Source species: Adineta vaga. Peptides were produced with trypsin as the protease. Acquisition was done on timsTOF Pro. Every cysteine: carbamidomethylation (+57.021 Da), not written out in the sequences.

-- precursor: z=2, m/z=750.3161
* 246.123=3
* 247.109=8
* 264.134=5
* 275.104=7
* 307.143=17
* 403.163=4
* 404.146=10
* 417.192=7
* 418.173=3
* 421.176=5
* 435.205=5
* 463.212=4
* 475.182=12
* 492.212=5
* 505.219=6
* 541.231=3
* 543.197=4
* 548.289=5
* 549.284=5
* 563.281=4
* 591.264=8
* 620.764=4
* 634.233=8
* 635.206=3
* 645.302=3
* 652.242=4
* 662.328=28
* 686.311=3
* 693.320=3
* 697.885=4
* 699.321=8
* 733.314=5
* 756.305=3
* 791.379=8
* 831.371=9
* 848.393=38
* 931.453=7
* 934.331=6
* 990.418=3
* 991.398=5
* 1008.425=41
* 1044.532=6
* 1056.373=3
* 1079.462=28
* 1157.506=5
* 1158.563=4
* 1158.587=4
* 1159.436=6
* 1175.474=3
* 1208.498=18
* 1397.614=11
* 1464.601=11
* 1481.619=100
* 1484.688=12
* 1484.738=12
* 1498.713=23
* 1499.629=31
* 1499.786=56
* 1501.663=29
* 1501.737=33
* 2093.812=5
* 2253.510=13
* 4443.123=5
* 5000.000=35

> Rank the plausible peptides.
QYEACGENLQCK - very high, 99%

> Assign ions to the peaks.
a2 264.13, b2-NH3 275.10, y2 307.14, b3-H2O 403.16, b3-NH3 404.15, y3-H2O 417.19, y3-NH3 418.17, b3 421.18, y3 435.21, b4-NH3 475.18, b4 492.21, y4 548.29, b5-H2O 634.23, b5-NH3 635.21, y5-NH3 645.30, b5 652.24, y5 662.33, y6 791.38, y7-NH3 831.37, y7 848.39, b8-H2O 934.33, y8-H2O 990.42, y8-NH3 991.40, y8 1008.43, y9 1079.46, b10-H2O 1175.47, y10 1208.50, parent 1499.63

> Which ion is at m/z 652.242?
m/z 652.242: b5, the first 5 residues (QYEAC), charge 1+.

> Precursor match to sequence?
Calculated m/z: 750.3163; error: -0.3 ppm.

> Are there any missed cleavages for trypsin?
It has none.